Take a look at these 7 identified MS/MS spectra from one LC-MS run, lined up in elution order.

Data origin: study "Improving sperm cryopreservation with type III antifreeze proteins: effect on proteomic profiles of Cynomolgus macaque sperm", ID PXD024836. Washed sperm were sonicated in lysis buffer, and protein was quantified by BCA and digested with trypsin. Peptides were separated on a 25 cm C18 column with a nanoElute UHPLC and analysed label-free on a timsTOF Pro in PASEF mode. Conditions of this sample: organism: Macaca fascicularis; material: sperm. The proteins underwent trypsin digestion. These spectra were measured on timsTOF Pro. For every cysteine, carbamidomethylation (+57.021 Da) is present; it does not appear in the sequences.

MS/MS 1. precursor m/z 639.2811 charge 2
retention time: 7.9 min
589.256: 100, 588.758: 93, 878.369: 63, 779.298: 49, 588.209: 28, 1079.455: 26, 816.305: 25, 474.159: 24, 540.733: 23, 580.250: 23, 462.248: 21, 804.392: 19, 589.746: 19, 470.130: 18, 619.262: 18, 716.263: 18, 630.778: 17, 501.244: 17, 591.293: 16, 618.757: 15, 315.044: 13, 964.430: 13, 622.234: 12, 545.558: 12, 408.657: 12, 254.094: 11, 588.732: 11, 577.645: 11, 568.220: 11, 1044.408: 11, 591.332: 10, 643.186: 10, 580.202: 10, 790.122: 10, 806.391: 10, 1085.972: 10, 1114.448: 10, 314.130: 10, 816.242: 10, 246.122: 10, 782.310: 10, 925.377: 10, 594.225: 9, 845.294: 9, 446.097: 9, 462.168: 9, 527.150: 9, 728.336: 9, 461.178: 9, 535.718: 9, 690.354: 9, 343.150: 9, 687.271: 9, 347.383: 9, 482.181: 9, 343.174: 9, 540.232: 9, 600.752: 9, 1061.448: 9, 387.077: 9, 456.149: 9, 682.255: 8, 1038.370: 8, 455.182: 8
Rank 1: TPDCNVEEVSK - 0.99
Fragment ions:
589.256: 100 y10++ M+1, 588.758: 93 y10++, 878.369: 63 ?, 779.298: 49 ?, 588.209: 28 b5, 1079.455: 26 y9, 816.305: 25 b7, 474.159: 24 b4, 540.733: 23 ?, 580.250: 23 y10-NH3++, 462.248: 21 y4, 804.392: 19 y7, 589.746: 19 ?, 470.130: 18 ?, 619.262: 18 ?, 716.263: 18 ?, 630.778: 17 precursor-NH3++, 501.244: 17 ?, 591.293: 16 y5, 618.757: 15 ?, 315.044: 13 ?, 964.430: 13 y8, 622.234: 12 ?, 545.558: 12 ?, 408.657: 12 ?, 254.094: 11 ?, 588.732: 11 ?, 577.645: 11 ?, 568.220: 11 ?, 1044.408: 11 b9, 591.332: 10 ?, 643.186: 10 ?, 580.202: 10 ?, 790.122: 10 ?, 806.391: 10 ?, 1085.972: 10 ?, 1114.448: 10 ?, 314.130: 10 b3, 816.242: 10 ?, 246.122: 10 ?, 782.310: 10 ?, 925.377: 10 ?, 594.225: 9 ?, 845.294: 9 ?, 446.097: 9 ?, 462.168: 9 ?, 527.150: 9 ?, 728.336: 9 ?, 461.178: 9 ?, 535.718: 9 ?, 690.354: 9 y6, 343.150: 9 ?, 687.271: 9 b6, 347.383: 9 ?, 482.181: 9 ?, 343.174: 9 ?, 540.232: 9 y9++, 600.752: 9 ?, 1061.448: 9 y9-H2O, 387.077: 9 ?, 456.149: 9 b4-H2O, 682.255: 8 ?, 1038.370: 8 ?, 455.182: 8 ?

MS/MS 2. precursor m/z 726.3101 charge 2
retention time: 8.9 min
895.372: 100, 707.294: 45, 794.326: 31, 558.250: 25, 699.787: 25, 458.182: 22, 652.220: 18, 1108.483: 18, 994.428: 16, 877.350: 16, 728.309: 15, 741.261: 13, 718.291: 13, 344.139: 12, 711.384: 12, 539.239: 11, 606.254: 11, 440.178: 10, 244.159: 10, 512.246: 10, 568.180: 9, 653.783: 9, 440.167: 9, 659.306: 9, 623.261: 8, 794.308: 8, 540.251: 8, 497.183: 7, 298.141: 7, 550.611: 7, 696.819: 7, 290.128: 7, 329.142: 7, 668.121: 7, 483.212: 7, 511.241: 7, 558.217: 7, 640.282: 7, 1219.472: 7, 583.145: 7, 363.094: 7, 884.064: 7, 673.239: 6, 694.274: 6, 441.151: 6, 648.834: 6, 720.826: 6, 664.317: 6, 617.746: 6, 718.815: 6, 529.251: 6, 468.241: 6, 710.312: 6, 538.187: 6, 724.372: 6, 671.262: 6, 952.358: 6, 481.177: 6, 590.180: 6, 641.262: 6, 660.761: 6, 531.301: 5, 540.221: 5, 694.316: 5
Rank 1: EDVNVTSTSCDPK - 0.99
Fragment ions:
895.372: 100 y8, 707.294: 45 y6, 794.326: 31 y7, 558.250: 25 ?, 699.787: 25 ?, 458.182: 22 b4, 652.220: 18 ?, 1108.483: 18 y10, 994.428: 16 y9, 877.350: 16 ?, 728.309: 15 b7-NH3, 741.261: 13 ?, 718.291: 13 ?, 344.139: 12 b3, 711.384: 12 ?, 539.239: 11 b5-H2O, 606.254: 11 y5, 440.178: 10 b4-H2O, 244.159: 10 y2, 512.246: 10 ?, 568.180: 9 ?, 653.783: 9 ?, 440.167: 9 ?, 659.306: 9 ?, 623.261: 8 ?, 794.308: 8 ?, 540.251: 8 ?, 497.183: 7 ?, 298.141: 7 ?, 550.611: 7 ?, 696.819: 7 ?, 290.128: 7 ?, 329.142: 7 internal DVN, 668.121: 7 ?, 483.212: 7 ?, 511.241: 7 ?, 558.217: 7 ?, 640.282: 7 b6-H2O, 1219.472: 7 ?, 583.145: 7 ?, 363.094: 7 internal SCD, 884.064: 7 ?, 673.239: 6 ?, 694.274: 6 ?, 441.151: 6 b4-NH3, 648.834: 6 ?, 720.826: 6 ?, 664.317: 6 ?, 617.746: 6 ?, 718.815: 6 ?, 529.251: 6 ?, 468.241: 6 ?, 710.312: 6 ?, 538.187: 6 ?, 724.372: 6 ?, 671.262: 6 ?, 952.358: 6 ?, 481.177: 6 ?, 590.180: 6 ?, 641.262: 6 ?, 660.761: 6 ?, 531.301: 5 ?, 540.221: 5 b5-NH3, 694.316: 5 ?

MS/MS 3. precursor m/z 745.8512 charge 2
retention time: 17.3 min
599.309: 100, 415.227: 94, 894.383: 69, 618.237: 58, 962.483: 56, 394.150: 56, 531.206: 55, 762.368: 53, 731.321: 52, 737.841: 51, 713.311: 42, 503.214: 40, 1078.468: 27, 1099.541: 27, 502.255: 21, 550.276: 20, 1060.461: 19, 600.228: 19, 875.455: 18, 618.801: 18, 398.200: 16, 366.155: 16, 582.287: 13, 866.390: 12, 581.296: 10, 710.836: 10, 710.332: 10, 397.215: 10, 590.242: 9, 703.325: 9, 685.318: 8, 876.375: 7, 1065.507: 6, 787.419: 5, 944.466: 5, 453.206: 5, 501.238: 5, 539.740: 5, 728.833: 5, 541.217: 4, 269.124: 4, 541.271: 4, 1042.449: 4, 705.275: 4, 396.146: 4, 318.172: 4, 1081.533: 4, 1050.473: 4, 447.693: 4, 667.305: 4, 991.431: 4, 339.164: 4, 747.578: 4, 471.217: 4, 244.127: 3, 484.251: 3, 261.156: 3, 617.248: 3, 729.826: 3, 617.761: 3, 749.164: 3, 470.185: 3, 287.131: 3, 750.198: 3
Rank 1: APGAEDYAQQDVVK - 0.90
Fragment ions:
599.309: 100 ?, 415.227: 94 ?, 894.383: 69 ?, 618.237: 58 ?, 962.483: 56 ?, 394.150: 56 ?, 531.206: 55 ?, 762.368: 53 ?, 731.321: 52 ?, 737.841: 51 ?, 713.311: 42 ?, 503.214: 40 ?, 1078.468: 27 ?, 1099.541: 27 ?, 502.255: 21 ?, 550.276: 20 ?, 1060.461: 19 ?, 600.228: 19 ?, 875.455: 18 ?, 618.801: 18 ?, 398.200: 16 ?, 366.155: 16 ?, 582.287: 13 ?, 866.390: 12 ?, 581.296: 10 ?, 710.836: 10 y13++ M+1, 710.332: 10 y13++, 397.215: 10 ?, 590.242: 9 ?, 703.325: 9 ?, 685.318: 8 ?, 876.375: 7 ?, 1065.507: 6 y9, 787.419: 5 y7, 944.466: 5 ?, 453.206: 5 ?, 501.238: 5 ?, 539.740: 5 ?, 728.833: 5 ?, 541.217: 4 b6, 269.124: 4 ?, 541.271: 4 ?, 1042.449: 4 ?, 705.275: 4 ?, 396.146: 4 ?, 318.172: 4 ?, 1081.533: 4 ?, 1050.473: 4 ?, 447.693: 4 ?, 667.305: 4 ?, 991.431: 4 ?, 339.164: 4 ?, 747.578: 4 ?, 471.217: 4 ?, 244.127: 3 ?, 484.251: 3 ?, 261.156: 3 ?, 617.248: 3 ?, 729.826: 3 ?, 617.761: 3 ?, 749.164: 3 ?, 470.185: 3 ?, 287.131: 3 ?, 750.198: 3 ?

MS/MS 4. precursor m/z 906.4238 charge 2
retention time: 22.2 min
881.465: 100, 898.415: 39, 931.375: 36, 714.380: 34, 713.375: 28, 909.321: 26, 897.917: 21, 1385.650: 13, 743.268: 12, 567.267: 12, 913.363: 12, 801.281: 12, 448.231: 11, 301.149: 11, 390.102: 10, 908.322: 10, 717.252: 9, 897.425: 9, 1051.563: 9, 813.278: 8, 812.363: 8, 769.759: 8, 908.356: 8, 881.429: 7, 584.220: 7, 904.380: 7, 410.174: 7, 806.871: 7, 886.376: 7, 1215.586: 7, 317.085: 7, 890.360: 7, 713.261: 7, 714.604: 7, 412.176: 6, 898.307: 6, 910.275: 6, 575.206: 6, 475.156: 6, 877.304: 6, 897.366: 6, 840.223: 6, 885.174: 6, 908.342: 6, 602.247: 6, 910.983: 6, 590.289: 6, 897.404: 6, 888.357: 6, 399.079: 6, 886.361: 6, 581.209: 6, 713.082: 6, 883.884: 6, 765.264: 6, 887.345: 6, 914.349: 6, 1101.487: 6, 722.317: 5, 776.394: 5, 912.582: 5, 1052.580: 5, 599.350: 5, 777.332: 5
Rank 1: QATQGDCGIPAPPASDVK - 0.90
Fragment ions:
881.465: 100 y9, 898.415: 39 precursor-NH3++ M+1, 931.375: 36 b9, 714.380: 34 ?, 713.375: 28 y7, 909.321: 26 ?, 897.917: 21 precursor-NH3++, 1385.650: 13 ?, 743.268: 12 b7-H2O, 567.267: 12 internal PPASDV, 913.363: 12 b9-H2O, 801.281: 12 b8-NH3, 448.231: 11 y4, 301.149: 11 b3, 390.102: 10 internal GDCG, 908.322: 10 ?, 717.252: 9 ?, 897.425: 9 precursor-H2O++, 1051.563: 9 y11, 813.278: 8 ?, 812.363: 8 ?, 769.759: 8 ?, 908.356: 8 ?, 881.429: 7 ?, 584.220: 7 b6-NH3, 904.380: 7 ?, 410.174: 7 ?, 806.871: 7 y16++, 886.376: 7 ?, 1215.586: 7 ?, 317.085: 7 ?, 890.360: 7 ?, 713.261: 7 ?, 714.604: 7 ?, 412.176: 6 b4-NH3, 898.307: 6 ?, 910.275: 6 ?, 575.206: 6 ?, 475.156: 6 ?, 877.304: 6 ?, 897.366: 6 ?, 840.223: 6 ?, 885.174: 6 ?, 908.342: 6 ?, 602.247: 6 ?, 910.983: 6 ?, 590.289: 6 ?, 897.404: 6 ?, 888.357: 6 ?, 399.079: 6 ?, 886.361: 6 ?, 581.209: 6 ?, 713.082: 6 ?, 883.884: 6 ?, 765.264: 6 ?, 887.345: 6 ?, 914.349: 6 b9-NH3, 1101.487: 6 ?, 722.317: 5 ?, 776.394: 5 ?, 912.582: 5 ?, 1052.580: 5 ?, 599.350: 5 ?, 777.332: 5 ?

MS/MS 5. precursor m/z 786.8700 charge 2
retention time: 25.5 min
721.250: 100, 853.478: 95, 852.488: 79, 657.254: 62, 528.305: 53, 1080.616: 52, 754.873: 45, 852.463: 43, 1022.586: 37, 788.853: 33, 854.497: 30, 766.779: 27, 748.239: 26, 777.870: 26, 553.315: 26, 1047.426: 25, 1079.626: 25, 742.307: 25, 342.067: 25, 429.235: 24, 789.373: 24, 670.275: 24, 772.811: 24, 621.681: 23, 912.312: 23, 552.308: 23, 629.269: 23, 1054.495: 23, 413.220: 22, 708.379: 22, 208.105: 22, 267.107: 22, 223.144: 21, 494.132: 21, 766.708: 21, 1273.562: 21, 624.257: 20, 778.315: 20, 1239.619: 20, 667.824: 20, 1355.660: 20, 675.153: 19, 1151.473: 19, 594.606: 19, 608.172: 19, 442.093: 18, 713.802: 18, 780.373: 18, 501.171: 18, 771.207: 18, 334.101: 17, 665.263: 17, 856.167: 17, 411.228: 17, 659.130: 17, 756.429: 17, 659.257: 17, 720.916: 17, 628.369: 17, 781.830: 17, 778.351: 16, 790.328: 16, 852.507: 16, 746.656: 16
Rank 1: M(ox)ADCGGLPQVVQPGK - 0.90
Fragment ions:
721.250: 100 b7, 853.478: 95 ?, 852.488: 79 y8, 657.254: 62 b7-CH4SO, 528.305: 53 y5, 1080.616: 52 ?, 754.873: 45 precursor-CH4SO++, 852.463: 43 ?, 1022.586: 37 y10, 788.853: 33 ?, 854.497: 30 ?, 766.779: 27 ?, 748.239: 26 ?, 777.870: 26 precursor-H2O++, 553.315: 26 ?, 1047.426: 25 ?, 1079.626: 25 y11, 742.307: 25 ?, 342.067: 25 ?, 429.235: 24 y4, 789.373: 24 ?, 670.275: 24 ?, 772.811: 24 ?, 621.681: 23 ?, 912.312: 23 ?, 552.308: 23 internal PQVVQ, 629.269: 23 ?, 1054.495: 23 ?, 413.220: 22 ?, 708.379: 22 ?, 208.105: 22 ?, 267.107: 22 ?, 223.144: 21 ?, 494.132: 21 b4, 766.708: 21 ?, 1273.562: 21 ?, 624.257: 20 ?, 778.315: 20 ?, 1239.619: 20 y12, 667.824: 20 ?, 1355.660: 20 ?, 675.153: 19 ?, 1151.473: 19 ?, 594.606: 19 ?, 608.172: 19 b6, 442.093: 18 ?, 713.802: 18 ?, 780.373: 18 ?, 501.171: 18 ?, 771.207: 18 ?, 334.101: 17 b3, 665.263: 17 ?, 856.167: 17 ?, 411.228: 17 y4-H2O, 659.130: 17 ?, 756.429: 17 ?, 659.257: 17 ?, 720.916: 17 ?, 628.369: 17 ?, 781.830: 17 ?, 778.351: 16 precursor-NH3++, 790.328: 16 ?, 852.507: 16 ?, 746.656: 16 ?

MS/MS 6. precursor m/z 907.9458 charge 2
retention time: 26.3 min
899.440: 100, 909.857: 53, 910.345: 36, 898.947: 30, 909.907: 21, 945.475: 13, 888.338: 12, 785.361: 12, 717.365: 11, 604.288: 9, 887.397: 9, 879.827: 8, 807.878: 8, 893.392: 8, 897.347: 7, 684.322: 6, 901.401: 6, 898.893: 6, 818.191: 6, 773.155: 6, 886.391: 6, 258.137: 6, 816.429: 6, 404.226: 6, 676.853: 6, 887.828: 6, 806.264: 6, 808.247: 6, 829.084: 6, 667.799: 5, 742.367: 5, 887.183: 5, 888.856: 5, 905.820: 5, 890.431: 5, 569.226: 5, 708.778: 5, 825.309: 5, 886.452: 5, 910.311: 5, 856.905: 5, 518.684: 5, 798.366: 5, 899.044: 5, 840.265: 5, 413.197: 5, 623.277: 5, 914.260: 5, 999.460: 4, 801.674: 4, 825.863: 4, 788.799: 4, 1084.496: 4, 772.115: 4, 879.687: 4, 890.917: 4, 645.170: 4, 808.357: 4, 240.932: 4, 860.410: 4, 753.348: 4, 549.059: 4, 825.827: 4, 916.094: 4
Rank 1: QKQEEVQEVLQEAEK - 0.90
Fragment ions:
899.440: 100 precursor-NH3++, 909.857: 53 ?, 910.345: 36 ?, 898.947: 30 precursor-H2O++, 909.907: 21 ?, 945.475: 13 y8, 888.338: 12 ?, 785.361: 12 ?, 717.365: 11 y6, 604.288: 9 y5, 887.397: 9 ?, 879.827: 8 ?, 807.878: 8 ?, 893.392: 8 ?, 897.347: 7 ?, 684.322: 6 ?, 901.401: 6 ?, 898.893: 6 ?, 818.191: 6 ?, 773.155: 6 ?, 886.391: 6 ?, 258.137: 6 y2-H2O, 816.429: 6 y7, 404.226: 6 ?, 676.853: 6 ?, 887.828: 6 ?, 806.264: 6 ?, 808.247: 6 ?, 829.084: 6 ?, 667.799: 5 ?, 742.367: 5 b6, 887.183: 5 ?, 888.856: 5 ?, 905.820: 5 ?, 890.431: 5 ?, 569.226: 5 ?, 708.778: 5 ?, 825.309: 5 ?, 886.452: 5 ?, 910.311: 5 ?, 856.905: 5 ?, 518.684: 5 ?, 798.366: 5 ?, 899.044: 5 ?, 840.265: 5 ?, 413.197: 5 ?, 623.277: 5 ?, 914.260: 5 ?, 999.460: 4 b8, 801.674: 4 ?, 825.863: 4 ?, 788.799: 4 ?, 1084.496: 4 ?, 772.115: 4 ?, 879.687: 4 ?, 890.917: 4 ?, 645.170: 4 ?, 808.357: 4 ?, 240.932: 4 ?, 860.410: 4 ?, 753.348: 4 ?, 549.059: 4 ?, 825.827: 4 ?, 916.094: 4 ?

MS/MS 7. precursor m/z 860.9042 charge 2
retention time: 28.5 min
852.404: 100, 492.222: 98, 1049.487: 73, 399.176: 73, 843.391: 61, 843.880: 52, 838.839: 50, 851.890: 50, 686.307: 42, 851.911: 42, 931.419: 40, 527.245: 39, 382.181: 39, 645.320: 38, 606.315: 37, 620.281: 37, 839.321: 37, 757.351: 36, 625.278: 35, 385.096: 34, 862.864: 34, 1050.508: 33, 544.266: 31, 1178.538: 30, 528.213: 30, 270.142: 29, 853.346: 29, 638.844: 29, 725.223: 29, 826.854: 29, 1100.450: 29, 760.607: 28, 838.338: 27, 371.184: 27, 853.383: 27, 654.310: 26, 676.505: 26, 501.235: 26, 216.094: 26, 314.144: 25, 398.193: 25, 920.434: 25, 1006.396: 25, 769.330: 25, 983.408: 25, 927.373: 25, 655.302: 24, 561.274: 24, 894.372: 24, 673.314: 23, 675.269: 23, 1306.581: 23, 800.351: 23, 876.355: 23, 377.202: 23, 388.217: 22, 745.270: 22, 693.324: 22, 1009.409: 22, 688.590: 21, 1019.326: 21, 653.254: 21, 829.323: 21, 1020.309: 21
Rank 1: QSSIQQMQNAIDTEK - 0.90
Fragment ions:
852.404: 100 precursor-NH3++, 492.222: 98 y4, 1049.487: 73 y9, 399.176: 73 b4-NH3, 843.391: 61 ?, 843.880: 52 ?, 838.839: 50 ?, 851.890: 50 ?, 686.307: 42 ?, 851.911: 42 precursor-H2O++, 931.419: 40 b8, 527.245: 39 b5-NH3, 382.181: 39 ?, 645.320: 38 ?, 606.315: 37 ?, 620.281: 37 ?, 839.321: 37 ?, 757.351: 36 ?, 625.278: 35 ?, 385.096: 34 ?, 862.864: 34 ?, 1050.508: 33 ?, 544.266: 31 b5, 1178.538: 30 ?, 528.213: 30 ?, 270.142: 29 ?, 853.346: 29 ?, 638.844: 29 ?, 725.223: 29 ?, 826.854: 29 ?, 1100.450: 29 ?, 760.607: 28 ?, 838.338: 27 ?, 371.184: 27 ?, 853.383: 27 ?, 654.310: 26 b6-H2O, 676.505: 26 ?, 501.235: 26 ?, 216.094: 26 b2, 314.144: 25 internal QNA, 398.193: 25 b4-H2O, 920.434: 25 ?, 1006.396: 25 ?, 769.330: 25 ?, 983.408: 25 ?, 927.373: 25 ?, 655.302: 24 b6-NH3, 561.274: 24 ?, 894.372: 24 ?, 673.314: 23 ?, 675.269: 23 ?, 1306.581: 23 ?, 800.351: 23 ?, 876.355: 23 ?, 377.202: 23 y3, 388.217: 22 ?, 745.270: 22 ?, 693.324: 22 ?, 1009.409: 22 ?, 688.590: 21 ?, 1019.326: 21 ?, 653.254: 21 ?, 829.323: 21 ?, 1020.309: 21 ?